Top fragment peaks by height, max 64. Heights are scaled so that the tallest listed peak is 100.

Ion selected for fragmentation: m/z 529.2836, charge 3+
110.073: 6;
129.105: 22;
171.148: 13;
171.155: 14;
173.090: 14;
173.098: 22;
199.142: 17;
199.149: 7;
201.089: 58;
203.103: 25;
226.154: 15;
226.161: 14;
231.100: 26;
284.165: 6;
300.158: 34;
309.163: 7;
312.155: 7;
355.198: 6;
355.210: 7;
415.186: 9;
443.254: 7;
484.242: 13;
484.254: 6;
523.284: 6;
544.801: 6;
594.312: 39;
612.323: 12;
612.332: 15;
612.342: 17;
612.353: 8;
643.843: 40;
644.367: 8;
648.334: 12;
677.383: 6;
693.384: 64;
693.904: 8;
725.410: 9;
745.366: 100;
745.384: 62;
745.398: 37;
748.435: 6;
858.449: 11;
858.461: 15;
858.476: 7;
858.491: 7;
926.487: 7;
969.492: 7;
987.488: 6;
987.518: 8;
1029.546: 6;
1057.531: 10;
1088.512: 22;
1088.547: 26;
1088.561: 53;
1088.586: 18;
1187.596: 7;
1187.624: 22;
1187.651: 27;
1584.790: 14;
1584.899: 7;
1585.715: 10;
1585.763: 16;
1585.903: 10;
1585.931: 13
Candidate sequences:
- AEVVVTEIPKEEKD [very strong, 99%]
Modifications: none
Intensity explained: 40%
From protein: 60 kDa heat shock protein, mitochondrial (HSPD1, P10809)
Organism: Homo sapiens
Order not shown by the fragments: A1-E2, P9-D14
Labelled peaks:
110.073: 6 = n/a;
129.105: 22 = n/a;
171.148: 13 = n/a;
171.155: 14 = n/a;
173.090: 14 = a2;
173.098: 22 = n/a;
199.142: 17 = n/a;
199.149: 7 = n/a;
201.089: 58 = b2;
203.103: 25 = n/a;
226.154: 15 = n/a;
226.161: 14 = n/a;
231.100: 26 = n/a;
284.165: 6 = n/a;
300.158: 34 = b3;
309.163: 7 = n/a;
312.155: 7 = n/a;
355.198: 6 = int PKE;
355.210: 7 = n/a;
415.186: 9 = n/a;
443.254: 7 = int VTEI;
484.242: 13 = int PKEE;
484.254: 6 = n/a;
523.284: 6 = p-18^3+;
544.801: 6 = n/a;
594.312: 39 = y10^2+;
612.323: 12 = n/a;
612.332: 15 = n/a;
612.342: 17 = n/a;
612.353: 8 = n/a;
643.843: 40 = y11^2+;
644.367: 8 = n/a;
648.334: 12 = n/a;
677.383: 6 = n/a;
693.384: 64 = y12^2+;
693.904: 8 = n/a;
725.410: 9 = n/a;
745.366: 100 = y6;
745.384: 62 = n/a;
745.398: 37 = n/a;
748.435: 6 = n/a;
858.449: 11 = n/a;
858.461: 15 = y7;
858.476: 7 = n/a;
858.491: 7 = n/a;
926.487: 7 = n/a;
969.492: 7 = y8-18;
987.488: 6 = y8;
987.518: 8 = n/a;
1029.546: 6 = n/a;
1057.531: 10 = n/a;
1088.512: 22 = n/a;
1088.547: 26 = y9;
1088.561: 53 = n/a;
1088.586: 18 = n/a;
1187.596: 7 = n/a;
1187.624: 22 = y10;
1187.651: 27 = n/a;
1584.790: 14 = n/a;
1584.899: 7 = n/a;
1585.715: 10 = n/a;
1585.763: 16 = n/a;
1585.903: 10 = n/a;
1585.931: 13 = n/a

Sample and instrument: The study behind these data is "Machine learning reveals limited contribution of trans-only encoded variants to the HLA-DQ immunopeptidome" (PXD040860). The material is from Homo sapiens. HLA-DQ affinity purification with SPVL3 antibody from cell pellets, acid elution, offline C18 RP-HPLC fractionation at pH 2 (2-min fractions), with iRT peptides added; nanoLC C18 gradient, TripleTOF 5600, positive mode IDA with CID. Sample conditions: run type: fraction series; strain: IHW09100; material: HLA-homozygous B lymphoblastoid cells; medium: RPMI with 15% fetal bovine serum and sodium pyruvate; extract: HLA-DQ-bound peptides (SPVL3 antibody affinity eluate); fraction: RP-HPLC fraction 18. No protease was added before measurement. Spectra were acquired on TripleTOF 5600.